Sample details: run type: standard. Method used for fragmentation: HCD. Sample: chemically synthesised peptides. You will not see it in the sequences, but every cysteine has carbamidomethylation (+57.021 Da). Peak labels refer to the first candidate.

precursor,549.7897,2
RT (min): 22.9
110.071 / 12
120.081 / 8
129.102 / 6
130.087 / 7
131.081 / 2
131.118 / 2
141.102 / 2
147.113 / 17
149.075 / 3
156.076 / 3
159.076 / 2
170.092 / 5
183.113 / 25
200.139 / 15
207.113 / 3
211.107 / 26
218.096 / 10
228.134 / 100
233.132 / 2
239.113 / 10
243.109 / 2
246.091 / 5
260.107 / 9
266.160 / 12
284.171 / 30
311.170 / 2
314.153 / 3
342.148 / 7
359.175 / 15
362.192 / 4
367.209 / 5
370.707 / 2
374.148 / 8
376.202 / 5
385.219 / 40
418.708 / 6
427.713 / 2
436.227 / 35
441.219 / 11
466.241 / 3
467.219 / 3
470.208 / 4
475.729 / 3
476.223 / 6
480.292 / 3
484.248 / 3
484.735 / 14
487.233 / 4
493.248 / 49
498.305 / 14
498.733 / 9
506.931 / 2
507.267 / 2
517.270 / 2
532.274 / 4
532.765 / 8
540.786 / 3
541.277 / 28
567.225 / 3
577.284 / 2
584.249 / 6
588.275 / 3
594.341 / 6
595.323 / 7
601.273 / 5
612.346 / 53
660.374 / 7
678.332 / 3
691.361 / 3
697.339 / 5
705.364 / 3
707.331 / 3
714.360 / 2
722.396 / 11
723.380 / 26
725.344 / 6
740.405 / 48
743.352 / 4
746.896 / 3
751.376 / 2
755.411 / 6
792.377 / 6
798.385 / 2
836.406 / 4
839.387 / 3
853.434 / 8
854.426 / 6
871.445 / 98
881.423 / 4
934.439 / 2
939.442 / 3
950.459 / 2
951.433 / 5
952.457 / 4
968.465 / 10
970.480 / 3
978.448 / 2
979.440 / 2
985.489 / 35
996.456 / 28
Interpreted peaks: {"147.113": "y1 +K", "284.171": "y2 +H", "385.219": "y3 +T", "498.305": "y4 +I", "612.346": "y5 +N", "740.405": "y6 +Q", "370.707": "y6(2+)", "871.445": "y7 +M", "436.227": "y7(2+)", "985.489": "y8 +N", "493.248": "y8(2+)", "228.134": "b2 +LN", "359.175": "b3 +M", "487.233": "b4 +Q", "601.273": "b5 +N", "714.360": "b6 +I", "129.102": "y1-H2O", "130.087": "y1-NH3", "266.160": "y2-H2O", "367.209": "y3-H2O", "480.292": "y4-H2O", "594.341": "y5-H2O", "595.323": "y5-NH3", "722.396": "y6-H2O", "723.380": "y6-NH3", "362.192": "y6-NH3(2+)", "853.434": "y7-H2O", "854.426": "y7-NH3", "427.713": "y7-NH3(2+)", "968.465": "y8-NH3", "484.735": "y8-NH3(2+)", "211.107": "b2-NH3", "342.148": "b3-NH3", "470.208": "b4-NH3", "584.249": "b5-NH3", "697.339": "b6-NH3", "798.385": "b7-NH3", "200.139": "a2", "540.786": "precursor-H2O(2+)", "541.277": "precursor-NH3(2+)", "218.096": "int(NM-CO)", "239.113": "int(TH)", "243.109": "int(QN)", "246.091": "int(NM)", "260.107": "int(MQ)", "374.148": "int(NMQ)", "466.241": "int(NITH)", "110.071": "imm. H"}
Assignment: LNMQNITHK, 99%
PTMs: none
Calculated mass: 1097.5652 Da
Precursor mass error: -0.3 ppm
Residues whose order the peaks leave open: none